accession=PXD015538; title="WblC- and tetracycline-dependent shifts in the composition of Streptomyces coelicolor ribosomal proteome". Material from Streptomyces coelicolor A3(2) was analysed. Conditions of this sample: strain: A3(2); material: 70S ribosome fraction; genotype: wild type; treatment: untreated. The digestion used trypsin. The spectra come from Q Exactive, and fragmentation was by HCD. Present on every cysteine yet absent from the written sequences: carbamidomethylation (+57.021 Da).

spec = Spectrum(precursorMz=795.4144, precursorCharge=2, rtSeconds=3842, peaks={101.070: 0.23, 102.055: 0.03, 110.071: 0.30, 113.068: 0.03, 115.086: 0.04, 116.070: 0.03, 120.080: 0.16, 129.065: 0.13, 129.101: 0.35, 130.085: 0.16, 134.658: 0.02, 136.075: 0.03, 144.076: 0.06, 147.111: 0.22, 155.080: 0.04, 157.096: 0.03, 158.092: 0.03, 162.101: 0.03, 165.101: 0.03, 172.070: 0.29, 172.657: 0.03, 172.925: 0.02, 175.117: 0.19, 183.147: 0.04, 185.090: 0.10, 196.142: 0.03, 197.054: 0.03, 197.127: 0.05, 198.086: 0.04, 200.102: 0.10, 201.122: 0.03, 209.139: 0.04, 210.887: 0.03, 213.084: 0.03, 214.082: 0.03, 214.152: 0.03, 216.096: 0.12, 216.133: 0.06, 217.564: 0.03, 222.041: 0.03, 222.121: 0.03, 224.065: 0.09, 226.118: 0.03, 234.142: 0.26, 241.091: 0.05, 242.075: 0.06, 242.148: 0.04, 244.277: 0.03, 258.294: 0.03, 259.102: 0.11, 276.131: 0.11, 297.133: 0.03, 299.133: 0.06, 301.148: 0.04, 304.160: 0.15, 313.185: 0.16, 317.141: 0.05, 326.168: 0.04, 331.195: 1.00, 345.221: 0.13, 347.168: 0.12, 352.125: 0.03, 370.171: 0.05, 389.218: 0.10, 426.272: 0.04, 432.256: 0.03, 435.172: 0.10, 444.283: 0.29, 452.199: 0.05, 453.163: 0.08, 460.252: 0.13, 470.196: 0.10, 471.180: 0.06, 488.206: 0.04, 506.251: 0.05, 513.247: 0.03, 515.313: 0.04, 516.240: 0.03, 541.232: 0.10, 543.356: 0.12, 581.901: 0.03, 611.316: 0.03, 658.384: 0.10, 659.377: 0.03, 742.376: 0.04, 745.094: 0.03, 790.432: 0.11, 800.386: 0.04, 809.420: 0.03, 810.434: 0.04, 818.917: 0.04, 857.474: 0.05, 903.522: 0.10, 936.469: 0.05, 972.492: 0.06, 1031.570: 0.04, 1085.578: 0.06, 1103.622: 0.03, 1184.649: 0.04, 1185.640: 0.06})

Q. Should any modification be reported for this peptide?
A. Yes. To report: carbamylation on the N-terminus.

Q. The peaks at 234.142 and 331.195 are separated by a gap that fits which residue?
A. It works out to 97.053, which fits proline (P) (residue mass 97.053).

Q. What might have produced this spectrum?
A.
#1 [+43.0058]-QSQTAQLFQALPSK: good

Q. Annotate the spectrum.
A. imm(Q) at 101.070; imm(F) at 120.080; y1-H2O at 129.101; y1-NH3 at 130.085; a1 at 144.076; y1 at 147.111; internal PS-CO at 157.096; b1 at 172.070; internal PS at 185.090; internal SQ-H2O at 198.086; internal AQ at 200.102; internal QL-CO at 214.152; internal SQ at 216.096; y2-H2O at 216.133; y2 at 234.142; b2-H2O at 241.091; b2-NH3 at 242.075; internal QL at 242.148; b2 at 259.102; internal FQ at 276.131; internal SQT-H2O at 299.133; internal QTA at 301.148; y3-H2O at 313.185; internal SQT at 317.141; y3 at 331.195; internal FQA at 347.168; internal QLF at 389.218; y4-H2O at 426.272; y4 at 444.283; internal AQLF at 460.252; b4-H2O at 470.196; b4-NH3 at 471.180; b4 at 488.206; y5 at 515.313; b5-H2O at 541.232; y7 at 790.432; b7 at 800.386; y8 at 903.522; y9 at 1031.570; y10-NH3 at 1085.578; y11-H2O at 1185.640

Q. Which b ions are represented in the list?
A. b1, b2, b4 and b7.

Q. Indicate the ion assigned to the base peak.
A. Identity of m/z 331.195: y3 - the last 3 residues (PSK), charge 1+.

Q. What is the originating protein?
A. Large ribosomal subunit protein uL10 (rplJ, P41103), residues 144 to 157.

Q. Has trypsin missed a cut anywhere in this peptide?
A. None present.